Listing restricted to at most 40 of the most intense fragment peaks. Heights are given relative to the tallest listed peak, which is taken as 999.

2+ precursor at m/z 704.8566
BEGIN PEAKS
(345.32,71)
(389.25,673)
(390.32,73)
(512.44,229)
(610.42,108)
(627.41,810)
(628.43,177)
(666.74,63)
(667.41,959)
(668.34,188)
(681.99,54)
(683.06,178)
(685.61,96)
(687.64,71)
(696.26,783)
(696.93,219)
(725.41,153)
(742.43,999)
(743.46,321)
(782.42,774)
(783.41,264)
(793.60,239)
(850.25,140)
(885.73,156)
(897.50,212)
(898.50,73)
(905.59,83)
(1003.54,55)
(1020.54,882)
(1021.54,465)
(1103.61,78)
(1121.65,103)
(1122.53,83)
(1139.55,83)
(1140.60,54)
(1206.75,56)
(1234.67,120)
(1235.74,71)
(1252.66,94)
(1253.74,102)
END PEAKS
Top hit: RLIEDDYDTIR (99%)
PTMs: none; Theoretical neutral mass: 1407.6994 Da; Mass error: -0.5 ppm; Matched intensity: 85%; Cleavages seen: 9 of 10; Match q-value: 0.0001; Neutral mass: 1407.699 Da
Matched peaks: 389.25 y3, 390.32 y3 isotope, 512.44 b4, 610.42 b5-NH3, 627.41 b5, 628.43 b5 isotope, 667.41 y5, 668.34 y5 isotope, 696.26 parent-H2O++, 725.41 b6-NH3, 742.43 b6, 743.46 b6 isotope, 782.42 y6, 783.41 y6 isotope, 897.50 y7, 898.50 y7 isotope, 905.59 b7, 1003.54 b8-NH3, 1020.54 b8, 1021.54 b8 isotope, 1103.61 b9-H2O, 1121.65 b9, 1139.55 y9, 1140.60 y9 isotope, 1206.75 a10, 1234.67 b10, 1252.66 y10

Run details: The sample comes from Trypanosoma brucei brucei TREU927. Recorded for this sample: strain: TREU927; material: affinity-purified mitoribosomal small subunit assembly intermediate. Enzymatic digestion was performed using trypsin. MS instrument: LTQ Orbitrap Elite. MS2 resolution: low (0.5 m/z tolerance).